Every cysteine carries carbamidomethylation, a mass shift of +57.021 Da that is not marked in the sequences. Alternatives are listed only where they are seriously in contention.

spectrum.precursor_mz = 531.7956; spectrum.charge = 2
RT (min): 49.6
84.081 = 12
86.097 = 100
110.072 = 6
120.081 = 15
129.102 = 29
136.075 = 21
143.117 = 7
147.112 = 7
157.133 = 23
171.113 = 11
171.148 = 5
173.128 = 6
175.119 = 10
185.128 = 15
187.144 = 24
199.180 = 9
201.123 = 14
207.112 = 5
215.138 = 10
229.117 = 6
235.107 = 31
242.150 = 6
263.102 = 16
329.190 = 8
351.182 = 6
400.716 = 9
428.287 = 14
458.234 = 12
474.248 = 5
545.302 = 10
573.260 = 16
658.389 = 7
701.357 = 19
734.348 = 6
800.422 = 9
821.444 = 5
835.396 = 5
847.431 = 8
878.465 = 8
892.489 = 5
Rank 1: LADSFTPLAK
Reliability: high
Chemical formula: C49H79N11O15 | Precursor mass error: +0.9 ppm | Matched intensity: 45% | Bonds covered: 3 of 9 | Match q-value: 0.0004 | Neutral mass: 1061.577 Da | Order not shown by the fragments: L1-A2, D3-T6, P7-A9
Fragment annotation:
m/z 84.081: immonium K-NH3
m/z 86.097: immonium L/I
m/z 120.081: immonium F
m/z 129.102: y1-H2O
m/z 147.112: y1
m/z 157.133: a2
m/z 185.128: b2
m/z 201.123: y2-NH3
m/z 428.287: y4
m/z 658.389: y6-H2O
m/z 878.465: y8

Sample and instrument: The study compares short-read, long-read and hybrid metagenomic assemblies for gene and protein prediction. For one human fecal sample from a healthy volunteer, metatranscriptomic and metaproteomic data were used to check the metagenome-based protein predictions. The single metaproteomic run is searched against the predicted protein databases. Digested with trypsin. The instrument used was Q Exactive HF.